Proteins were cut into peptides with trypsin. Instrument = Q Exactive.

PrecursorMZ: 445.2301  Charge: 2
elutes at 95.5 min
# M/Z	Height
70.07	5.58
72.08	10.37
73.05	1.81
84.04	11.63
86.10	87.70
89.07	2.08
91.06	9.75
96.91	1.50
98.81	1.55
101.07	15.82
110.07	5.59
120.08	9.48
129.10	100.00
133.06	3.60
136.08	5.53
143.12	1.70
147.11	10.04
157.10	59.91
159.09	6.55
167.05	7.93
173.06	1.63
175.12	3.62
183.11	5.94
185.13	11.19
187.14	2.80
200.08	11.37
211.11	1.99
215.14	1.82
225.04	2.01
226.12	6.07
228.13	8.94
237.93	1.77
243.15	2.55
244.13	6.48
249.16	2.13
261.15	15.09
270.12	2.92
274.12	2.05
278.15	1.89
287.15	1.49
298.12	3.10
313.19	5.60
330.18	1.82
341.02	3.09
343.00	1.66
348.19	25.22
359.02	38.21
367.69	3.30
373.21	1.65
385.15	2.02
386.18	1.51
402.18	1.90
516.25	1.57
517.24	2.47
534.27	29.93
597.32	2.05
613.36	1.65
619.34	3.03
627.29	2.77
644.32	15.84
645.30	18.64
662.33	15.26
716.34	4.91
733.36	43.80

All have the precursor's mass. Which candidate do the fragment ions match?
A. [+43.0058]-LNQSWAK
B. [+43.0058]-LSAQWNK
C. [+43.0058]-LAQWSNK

C
Matches among the b and y ions: 3 for A, 5 for B and 8 for C.

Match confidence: 90%
Marked peaks:
mz,ion
84.04,Imm-Q-NH3
86.10,Imm-L/I
101.07,Imm-Q
129.10,a1
147.11,y1
157.10,b1
159.09,Imm-W
228.13,b2
243.15,y2-H2O
244.13,y2-NH3
261.15,y2
274.12,internal WS
330.18,y3-H2O
348.19,y3
386.18,internal AQW
402.18,internal QWS
516.25,y4-H2O
517.24,y4-NH3
534.27,y4
644.32,y5-H2O
645.30,y5-NH3
662.33,y5
716.34,y6-NH3
733.36,y6